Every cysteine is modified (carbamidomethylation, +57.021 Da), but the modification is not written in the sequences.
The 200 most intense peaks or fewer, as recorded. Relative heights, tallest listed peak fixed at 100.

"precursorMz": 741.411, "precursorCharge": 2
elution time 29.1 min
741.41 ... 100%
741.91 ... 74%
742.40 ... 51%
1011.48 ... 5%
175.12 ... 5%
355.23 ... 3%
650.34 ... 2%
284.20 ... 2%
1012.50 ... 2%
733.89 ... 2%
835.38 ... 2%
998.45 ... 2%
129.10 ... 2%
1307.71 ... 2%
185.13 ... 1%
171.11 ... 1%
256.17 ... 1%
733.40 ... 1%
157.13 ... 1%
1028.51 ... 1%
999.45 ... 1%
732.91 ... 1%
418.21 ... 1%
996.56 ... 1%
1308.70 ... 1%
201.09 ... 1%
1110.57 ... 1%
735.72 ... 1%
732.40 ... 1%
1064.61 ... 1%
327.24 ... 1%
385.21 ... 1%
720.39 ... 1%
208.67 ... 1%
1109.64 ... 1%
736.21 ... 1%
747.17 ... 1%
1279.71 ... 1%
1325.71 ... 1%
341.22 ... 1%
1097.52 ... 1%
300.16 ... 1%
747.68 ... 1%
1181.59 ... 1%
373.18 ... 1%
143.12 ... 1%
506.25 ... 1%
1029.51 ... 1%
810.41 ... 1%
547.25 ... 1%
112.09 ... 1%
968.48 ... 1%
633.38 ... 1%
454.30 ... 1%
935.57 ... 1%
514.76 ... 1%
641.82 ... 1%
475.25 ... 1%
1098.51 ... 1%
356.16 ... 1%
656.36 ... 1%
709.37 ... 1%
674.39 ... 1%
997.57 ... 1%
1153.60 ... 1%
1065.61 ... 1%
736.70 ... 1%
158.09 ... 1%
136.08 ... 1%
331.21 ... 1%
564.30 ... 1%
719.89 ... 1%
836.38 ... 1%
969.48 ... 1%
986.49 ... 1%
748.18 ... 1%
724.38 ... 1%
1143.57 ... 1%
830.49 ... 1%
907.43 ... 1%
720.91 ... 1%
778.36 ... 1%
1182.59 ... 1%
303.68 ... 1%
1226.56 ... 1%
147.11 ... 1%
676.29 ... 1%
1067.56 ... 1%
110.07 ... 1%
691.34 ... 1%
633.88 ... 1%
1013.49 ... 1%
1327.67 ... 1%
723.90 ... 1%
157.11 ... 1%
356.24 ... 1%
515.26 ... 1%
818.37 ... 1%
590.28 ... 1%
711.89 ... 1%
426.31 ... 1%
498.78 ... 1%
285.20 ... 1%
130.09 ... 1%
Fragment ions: R-NH3 immonium (112.09) | a2 (143.12) | y1-H2O (157.11) | internal AL-CO (157.13) | y1-NH3 (158.09) | b2 (171.11) | y1 (175.12) | internal AL (185.13) | internal ALA (256.17) | b3 (284.20) | b3 13C (285.20) | a4 (327.24) | b4 (355.23) | b4 13C (356.24) | y3 (418.21) | a5 (426.31) | b5 (454.30) | y8-NH3²⁺ (506.25) | y8²⁺ (514.76) | y8²⁺ 13C (515.26) | y4 (547.25) | y9²⁺ (564.30) | y11²⁺ (656.36) | y5 (676.29) | precursor-H2O²⁺ (732.40) | precursor-NH3²⁺ (732.91) | precursor²⁺ (741.41) | precursor²⁺ 13C (741.91) | b9 (935.57) | y8-NH3 (1011.48) | y8 (1028.51) | y8 13C (1029.51) | b10 (1064.61) | b10 13C (1065.61) | y9-NH3 (1110.57) | y10-NH3 (1181.59) | y10-NH3 13C (1182.59) | a12 (1279.71) | b12 (1307.71) | b12 13C (1308.70)
Putative peptide: VALAVPVREENER
Confidence in the match: 0.99
Modified residues: none
Formula: C63H108N20O21
Calculated monoisotopic mass: 1480.7998 Da
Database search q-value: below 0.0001
Measured neutral mass: 1480.807 Da
Residues whose order the peaks leave open: V1-A2, P6-R8, N11-E12

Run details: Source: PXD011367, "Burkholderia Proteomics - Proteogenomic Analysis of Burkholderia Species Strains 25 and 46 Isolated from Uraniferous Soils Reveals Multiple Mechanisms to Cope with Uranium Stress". This sample is of Burkholderia sp. H5.7(2011) origin. Two Burkholderia strains isolated from uranium-contaminated soil were grown in microcosms with or without uranyl nitrate to study how they cope with uranium stress. Cell proteomes from treated and untreated cultures at day 1, the time of maximum uranium depletion, were compared by label-free shotgun proteomics alongside genome sequencing. Conditions of this sample: strain: SRS-46; genome: SAMN08567954; material: cells; treatment: untreated (no uranium); dose: 0 µM uranium; time: 1 day; medium: 4 M medium with 0.04% yeast extract. Digest: trypsin. Instrument | Q Exactive.